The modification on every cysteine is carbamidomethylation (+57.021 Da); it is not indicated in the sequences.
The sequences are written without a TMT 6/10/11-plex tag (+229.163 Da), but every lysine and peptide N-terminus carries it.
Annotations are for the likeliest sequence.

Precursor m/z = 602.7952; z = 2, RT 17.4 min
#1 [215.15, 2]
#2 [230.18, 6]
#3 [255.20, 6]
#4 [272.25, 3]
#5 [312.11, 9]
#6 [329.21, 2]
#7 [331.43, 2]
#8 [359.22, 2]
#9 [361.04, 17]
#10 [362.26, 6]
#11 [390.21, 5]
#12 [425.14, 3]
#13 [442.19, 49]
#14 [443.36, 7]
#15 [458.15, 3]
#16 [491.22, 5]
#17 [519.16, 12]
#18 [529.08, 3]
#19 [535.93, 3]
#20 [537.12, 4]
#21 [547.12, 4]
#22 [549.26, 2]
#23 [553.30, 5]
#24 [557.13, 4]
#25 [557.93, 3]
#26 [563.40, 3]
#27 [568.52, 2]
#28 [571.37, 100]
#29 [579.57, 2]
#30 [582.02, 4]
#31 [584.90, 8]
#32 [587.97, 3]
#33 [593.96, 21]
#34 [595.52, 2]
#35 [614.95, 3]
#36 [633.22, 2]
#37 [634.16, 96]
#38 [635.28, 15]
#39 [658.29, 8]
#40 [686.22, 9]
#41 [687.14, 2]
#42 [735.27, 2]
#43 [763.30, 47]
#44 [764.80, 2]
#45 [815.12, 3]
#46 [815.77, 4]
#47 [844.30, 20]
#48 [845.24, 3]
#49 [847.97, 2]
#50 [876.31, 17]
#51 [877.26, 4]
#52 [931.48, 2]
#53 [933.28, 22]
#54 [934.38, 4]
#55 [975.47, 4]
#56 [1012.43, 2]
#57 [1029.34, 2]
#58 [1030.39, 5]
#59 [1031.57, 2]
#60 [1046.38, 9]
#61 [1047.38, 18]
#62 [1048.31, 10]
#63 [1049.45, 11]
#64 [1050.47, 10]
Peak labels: 329.21 [y3 +GPR], 442.19 [y4 +L], 571.37 [y5 +E], 686.22 [y6 +D], 390.21 [b1 +C], 519.16 [b2 +E], 634.16 [b3 +D], 763.30 [b4 +E], 876.31 [b5 +L], 933.28 [b6 +G], 1030.39 [b7 +P], 312.11 [y3-NH3], 425.14 [y4-NH3], 553.30 [y5-H2O], 1012.43 [b7-H2O], 491.22 [a2], 735.27 [a4], 593.96 [precursor-H2O++], 443.36 [y4 isotope], 635.28 [b3 isotope], 687.14 [y6 isotope], 877.26 [b5 isotope], 934.38 [b6 isotope], 1031.57 [b7 isotope]
Call: CEDELGPR - almost certain, 99%
Modified residues: only the fixed ones; Theoretical neutral mass: 1203.5757 Da; Order not fixed by the main ion series: none

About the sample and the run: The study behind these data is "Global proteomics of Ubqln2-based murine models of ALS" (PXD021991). The study's record names Homo sapiens and Mus musculus. Sample details: material: hippocampus; tmt channels: Ubqln2 knockout and wild type littermates mixed; method: TMT10-plex SPS-MS3, Orbitrap Fusion; fraction: 4. The digesting enzyme was trypsin. Fragmentation was done with CID. Fragments were measured at unit resolution, so match them within 0.5 m/z.